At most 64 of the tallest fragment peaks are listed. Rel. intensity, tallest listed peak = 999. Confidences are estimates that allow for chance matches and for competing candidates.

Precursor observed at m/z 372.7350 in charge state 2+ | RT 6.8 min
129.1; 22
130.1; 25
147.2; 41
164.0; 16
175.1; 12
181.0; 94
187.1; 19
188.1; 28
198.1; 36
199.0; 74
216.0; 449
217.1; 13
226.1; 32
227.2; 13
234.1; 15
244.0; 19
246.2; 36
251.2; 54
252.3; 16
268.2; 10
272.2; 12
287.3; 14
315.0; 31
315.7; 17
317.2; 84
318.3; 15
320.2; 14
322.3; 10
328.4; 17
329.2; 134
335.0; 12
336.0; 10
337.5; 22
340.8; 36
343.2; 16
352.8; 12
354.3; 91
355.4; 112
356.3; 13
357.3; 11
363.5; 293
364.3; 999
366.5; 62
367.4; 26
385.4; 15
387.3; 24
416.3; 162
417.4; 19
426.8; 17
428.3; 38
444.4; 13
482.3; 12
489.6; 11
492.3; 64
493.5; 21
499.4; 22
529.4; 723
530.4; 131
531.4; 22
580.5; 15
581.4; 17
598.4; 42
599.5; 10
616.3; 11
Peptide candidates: {"SQLVAVK": "almost certain, 99%"}
Formula: C33H61N9O10
Theoretical neutral mass: 743.4541 Da
Precursor mass error: +1.8 ppm
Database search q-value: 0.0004
Source protein: Uncharacterized protein (Tb10.61.0430, Q387S8)
Protein's organism: Trypanosoma brucei
Residues the ladder does not order: S1-Q2
What each peak is: 129.1 [y1-18], 130.1 [y1-17], 147.2 [y1], 188.1 [a2], 198.1 [b2-18], 216.0 [b2], 246.2 [y2], 317.2 [y3], 329.2 [b3], 416.3 [y4], 417.4 [y4 iso1], 428.3 [b4], 499.4 [b5], 529.4 [y5], 530.4 [y5 iso1], 598.4 [b6], 599.5 [b6 iso1]

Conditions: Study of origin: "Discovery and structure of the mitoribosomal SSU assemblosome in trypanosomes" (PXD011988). Biological source: Trypanosoma brucei brucei TREU927. The sample: strain: TREU927; material: affinity-purified mitoribosomal small subunit assembly intermediate. The proteins underwent trypsin digestion. Acquisition was done on LTQ Orbitrap Elite. Expect fragment mass errors of up to 0.5 m/z.